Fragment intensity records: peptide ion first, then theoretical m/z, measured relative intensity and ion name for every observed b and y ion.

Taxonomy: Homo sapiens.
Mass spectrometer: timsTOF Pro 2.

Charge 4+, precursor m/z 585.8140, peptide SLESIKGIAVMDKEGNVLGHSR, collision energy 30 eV
201.123	433	b2
262.151	313	y2
330.166	206	b3
399.210	420	y3
417.198	280	b4
456.231	686	y4
530.282	393	b5
569.315	719	y5
606.310	606	y11^2
668.384	426	y6
671.830	506	y12^2
715.398	586	b7
721.364	326	y13^2
756.883	559	y14^2
779.911	346	b15^2
782.427	340	y7
828.483	226	b8
836.932	999	b16^2
839.448	373	y8
841.936	420	y16^2
899.520	320	b9
905.983	606	y17^2
968.491	453	y9
998.588	313	b10
1096.586	313	y10
1211.613	226	y11
1682.864	579	y16

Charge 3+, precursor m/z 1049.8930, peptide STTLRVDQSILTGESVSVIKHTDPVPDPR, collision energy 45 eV
272.172	999	y2
484.251	396	y4
583.320	250	y5
680.373	277	y6
687.380	782	y12^2
773.415	461	b7
780.431	532	y14^2
795.400	337	y7
844.447	467	b16^2
896.447	483	y8
901.474	277	b8
1033.506	109	y9
1161.601	185	y10
1188.132	440	y22^2
1234.653	271	b23^2
1429.772	434	y26^2
1438.754	445	b27^2

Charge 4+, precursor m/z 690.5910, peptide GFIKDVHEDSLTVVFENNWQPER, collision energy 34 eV
318.181	211	b3
399.219	214	b7^2
401.214	999	y3
463.740	219	b8^2
521.254	347	b9^2
529.273	823	y4
561.303	188	b5
564.770	300	b10^2
610.278	240	y9^2
621.312	277	b11^2
660.372	144	b6
671.836	728	b12^2
715.352	393	y5
721.370	667	b13^2
770.904	208	b14^2
797.430	208	b7
816.412	75	y13^2
829.395	375	y6
908.959	133	b16^2
926.473	72	b8
943.438	202	y7
965.981	254	b17^2
1023.002	202	b18^2
1041.500	153	b9
1072.481	64	y8
1128.532	153	b10
1180.071	205	b20^2
1219.549	240	y9
1241.616	72	b11
1342.664	150	b12
1441.732	219	b13

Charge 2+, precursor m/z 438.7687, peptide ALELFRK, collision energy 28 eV
303.214	165	y2
450.282	293	y3
563.366	789	y4
692.409	999	y5
730.425	49	b6
805.493	194	y6

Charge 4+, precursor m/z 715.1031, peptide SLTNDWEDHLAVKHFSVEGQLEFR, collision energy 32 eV
322.187	633	y2
451.230	749	y3
549.728	691	b9^2
564.314	302	y4
606.306	505	y10^2
674.836	999	y11^2
692.373	215	y5
738.883	366	y12^2
749.394	488	y6
788.418	436	y13^2
823.936	552	y14^2
878.437	482	y7
940.950	180	b16^2
977.505	290	y8
1006.521	52	y17^2
1064.537	290	y9
1071.042	285	y18^2
1164.082	453	y19^2
1211.605	314	y10
1221.595	296	y20^2
1348.664	163	y11

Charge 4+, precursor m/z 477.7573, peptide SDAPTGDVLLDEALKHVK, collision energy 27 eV
203.066	292	b2
371.156	547	b4
383.240	961	y3
470.267	698	y8^2
511.335	763	y4
526.809	999	y9^2
583.351	867	y10^2
624.419	349	y5
743.321	839	b8
769.433	877	y14^2
824.499	320	y7
939.526	650	y8
1052.610	226	y9

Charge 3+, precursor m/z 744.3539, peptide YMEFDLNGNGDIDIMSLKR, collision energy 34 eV
295.111	282	b2
303.214	351	y2
416.298	294	y3
424.154	290	b3
488.286	442	y8^2
503.330	869	y4
545.800	290	y9^2
571.222	183	b4
574.311	572	y10^2
631.332	397	y11^2
634.370	465	y5
659.843	869	y12^2
686.249	328	b5
716.864	488	y13^2
747.455	374	y6
773.406	370	y14^2
830.920	884	y15^2
862.482	347	y7
904.454	999	y16^2
913.376	122	b7
968.975	431	y17^2
970.398	107	b8
975.566	301	y8
1034.495	137	y18^2
1090.593	179	y9
1147.614	160	y10
1256.489	149	b11
1261.657	195	y11
1318.678	187	y12
1432.721	313	y13
1484.600	103	b13

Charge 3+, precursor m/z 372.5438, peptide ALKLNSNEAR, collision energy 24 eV
246.156	979	y2
313.223	561	b3
375.199	643	y3
466.251	862	y8^2
489.242	622	y4
522.793	609	y9^2
540.350	383	b5
576.274	383	y5
627.382	150	b6
690.317	417	y6
803.401	999	y7

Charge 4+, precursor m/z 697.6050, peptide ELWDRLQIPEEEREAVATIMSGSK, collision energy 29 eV
397.707	493	y8^2
509.239	285	y5
622.323	169	y6
689.853	558	y13^2
723.371	221	y7
754.375	564	y14^2
794.408	195	y8
813.425	214	b6
818.896	415	y15^2
867.422	999	y16^2
941.484	370	b7
964.513	188	y10
1054.568	344	b8

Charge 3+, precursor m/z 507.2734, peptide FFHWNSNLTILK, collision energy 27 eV
260.197	615	y2
373.281	615	y3
410.182	865	b6^2
432.203	664	b3
451.769	420	y8^2
474.329	536	y4
574.270	798	b9^2
587.413	877	y5
613.338	262	y10^2
618.282	384	b4
701.456	299	y6
732.325	512	b5
788.488	353	y7
819.357	999	b6
933.400	463	b7
1088.610	67	y9

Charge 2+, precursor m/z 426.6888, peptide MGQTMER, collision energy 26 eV
304.162	196	y2
418.175	203	b4
435.202	603	y3
536.250	999	y4
664.308	379	y5
721.330	885	y6

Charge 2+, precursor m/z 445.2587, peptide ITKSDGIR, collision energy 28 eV
345.224	453	y3
460.251	999	y4
547.283	407	y5
675.378	354	y6
776.426	906	y7